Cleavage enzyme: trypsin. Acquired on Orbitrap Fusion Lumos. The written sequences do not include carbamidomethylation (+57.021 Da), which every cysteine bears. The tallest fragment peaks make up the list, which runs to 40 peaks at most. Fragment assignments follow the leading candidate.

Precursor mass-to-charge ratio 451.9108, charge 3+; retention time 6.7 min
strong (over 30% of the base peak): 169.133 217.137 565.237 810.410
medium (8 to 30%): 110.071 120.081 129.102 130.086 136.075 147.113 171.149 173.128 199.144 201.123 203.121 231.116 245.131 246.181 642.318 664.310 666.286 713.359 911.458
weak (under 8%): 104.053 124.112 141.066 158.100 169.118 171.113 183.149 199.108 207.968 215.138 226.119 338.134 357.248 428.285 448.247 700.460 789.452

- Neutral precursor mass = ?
  1352.711 Da, found by subtracting 1.00728 from the m/z and multiplying the difference by 3.

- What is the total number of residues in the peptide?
  Residue count: 13.

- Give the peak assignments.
  y8 810.41; a2 217.14; internal PAGHSD 565.24; y9 911.46; internal VV-CO 171.15; internal VV 199.14; y2 246.18; y7 713.36; y1-H2O 129.10; b2 245.13; y1 147.11; Imm-H 110.07; internal VT 201.12; internal MV-CO 203.12; y6 642.32; internal MV 231.12; y1-NH3 130.09; internal VT-CO 173.13; internal TP 199.11; y4 448.25; Imm-M 104.05; internal TP-CO 171.11; internal PAG 226.12

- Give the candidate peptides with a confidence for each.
  LMVVTPAGHSDVK (0.99)

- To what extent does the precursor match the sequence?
  Theory gives m/z 451.9114; the error is then -1.2 ppm.

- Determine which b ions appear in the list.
  b2.

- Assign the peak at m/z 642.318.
  The signal at m/z 642.318 corresponds to y6, namely the last 6 residues (GHSDVK), charge 1+.